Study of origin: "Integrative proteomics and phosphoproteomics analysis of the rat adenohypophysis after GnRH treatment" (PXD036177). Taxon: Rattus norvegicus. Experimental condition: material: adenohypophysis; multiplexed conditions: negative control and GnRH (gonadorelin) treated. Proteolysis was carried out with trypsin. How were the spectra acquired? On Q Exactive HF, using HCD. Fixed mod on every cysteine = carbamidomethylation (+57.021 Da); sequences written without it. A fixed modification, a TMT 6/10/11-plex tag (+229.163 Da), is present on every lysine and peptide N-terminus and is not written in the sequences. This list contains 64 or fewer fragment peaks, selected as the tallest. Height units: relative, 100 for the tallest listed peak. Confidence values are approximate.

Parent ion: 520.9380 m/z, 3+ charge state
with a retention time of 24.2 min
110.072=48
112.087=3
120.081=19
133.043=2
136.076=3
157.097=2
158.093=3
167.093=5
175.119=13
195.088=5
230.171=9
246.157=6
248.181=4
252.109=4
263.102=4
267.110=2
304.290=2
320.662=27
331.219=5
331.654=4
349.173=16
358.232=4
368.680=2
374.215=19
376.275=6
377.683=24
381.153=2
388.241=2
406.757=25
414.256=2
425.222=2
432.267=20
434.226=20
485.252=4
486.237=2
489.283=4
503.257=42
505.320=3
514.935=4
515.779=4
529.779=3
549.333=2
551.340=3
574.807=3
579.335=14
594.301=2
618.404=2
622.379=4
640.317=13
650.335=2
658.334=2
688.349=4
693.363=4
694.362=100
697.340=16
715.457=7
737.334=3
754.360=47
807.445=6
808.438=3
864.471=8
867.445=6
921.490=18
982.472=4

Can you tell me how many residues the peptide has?
Number of residues: 12.

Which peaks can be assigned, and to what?
y1 = 175.12; y2 = 246.16; y3 = 374.22; y4 = 503.26; y5 = 640.32; y5(2+) = 320.66; y6 = 697.34; y6(2+) = 349.17; y7 = 754.36; y7(2+) = 377.68; y8 = 867.45; y8(2+) = 434.23; y9 = 982.47; b1 = 331.22; b2 = 432.27; b3 = 579.34; b4 = 694.36; b5 = 807.45; b6 = 864.47; b7 = 921.49; b8(2+) = 529.78; b9(2+) = 594.30; b10(2+) = 658.33; y1-17 = 158.09; y4-18 = 485.25; y4-17 = 486.24; y7-17 = 737.33; y7-18(2+) = 368.68; y8-18(2+) = 425.22; b2-18 = 414.26; a3 = 551.34; p-18(3+) = 514.94; int. GH-28 = 167.09; int. GH = 195.09; int. GGH = 252.11; int. FD = 263.10; int. HE = 267.11; int. GGHE = 381.15; immonium H = 110.07; immonium R-17 = 112.09; immonium F = 120.08; cleaved tag = 230.17

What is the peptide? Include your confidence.
  TTFDLGGHEQAR, confident

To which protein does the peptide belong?
small monomeric GTPase (Sar1a, A0A8I5ZTV6), residues 72 to 83.

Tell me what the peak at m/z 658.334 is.
The signal at m/z 658.334 is annotated b10(2+): the first 10 residues (TTFDLGGHEQ), charge 2+.